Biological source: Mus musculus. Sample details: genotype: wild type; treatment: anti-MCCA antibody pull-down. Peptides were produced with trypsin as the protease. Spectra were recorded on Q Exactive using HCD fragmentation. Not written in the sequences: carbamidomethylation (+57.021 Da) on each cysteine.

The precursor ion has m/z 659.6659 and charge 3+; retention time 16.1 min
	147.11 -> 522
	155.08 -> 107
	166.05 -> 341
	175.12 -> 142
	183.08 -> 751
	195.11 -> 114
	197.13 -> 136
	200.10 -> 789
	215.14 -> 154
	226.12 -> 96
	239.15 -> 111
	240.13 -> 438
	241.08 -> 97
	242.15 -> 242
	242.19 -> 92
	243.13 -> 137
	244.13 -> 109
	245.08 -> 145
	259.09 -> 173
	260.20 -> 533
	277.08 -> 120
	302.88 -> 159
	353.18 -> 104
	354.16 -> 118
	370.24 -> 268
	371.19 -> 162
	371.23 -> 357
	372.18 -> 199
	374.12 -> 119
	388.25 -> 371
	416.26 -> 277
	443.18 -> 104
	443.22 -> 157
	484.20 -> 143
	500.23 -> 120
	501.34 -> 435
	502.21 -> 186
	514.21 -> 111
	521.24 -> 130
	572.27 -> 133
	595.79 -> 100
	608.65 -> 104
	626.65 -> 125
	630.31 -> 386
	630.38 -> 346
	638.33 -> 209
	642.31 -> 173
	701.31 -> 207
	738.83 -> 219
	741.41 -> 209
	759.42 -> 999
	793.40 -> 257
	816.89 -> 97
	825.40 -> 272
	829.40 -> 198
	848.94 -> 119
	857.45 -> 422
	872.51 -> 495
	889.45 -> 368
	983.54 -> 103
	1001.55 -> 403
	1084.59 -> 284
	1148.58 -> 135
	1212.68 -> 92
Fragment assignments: 147.11: y1; 260.20: y2; 388.25: y3; 501.34: y4; 630.38: y5; 759.42: y6; 872.51: y7; 1001.55: y8; 1148.58: y9; 825.40: y13(2+); 889.45: y14(2+); 200.10: b2; 443.22: b4; 572.27: b5; 701.31: b6; 829.40: b7; 738.83: b12(2+); 242.19: y2-18; 370.24: y3-18; 371.23: y3-17; 741.41: y6-18; 983.54: y8-18; 1084.59: y9-64; 1212.68: y10-64; 793.40: y13-64(2+); 816.89: y13-17(2+); 857.45: y14-64(2+); 183.08: b2-17; 638.33: parent-64(3+); 215.14: internal EI-28; 241.08: internal EE-18; 242.15: internal IQ; 243.13: internal EI; 244.13: internal KD; 245.08: internal DE; 259.09: internal EE; 277.08: internal M[+15.9949]E; 353.18: internal EIQ-18; 354.16: internal EIQ[+0.9840]-18; 371.19: internal EIQ; 372.18: internal EIQ[+0.9840]; 374.12: internal DEE; 500.23: internal Q[+0.9840]EIQ; 502.21: internal KDEE
Hits:
1. AQKDEEKM[+15.9949]EIQ[+0.9840]EIQLK [99%]
Mods: oxidation on M8 and deamidation on Q11
Elemental formula: C83H141N21O32S
Monoisotopic mass: 1975.9772 Da
Error: -0.7 ppm
Intensity explained: 78%
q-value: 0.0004
Organism: Mus musculus
Neutral mass: 1975.976 Da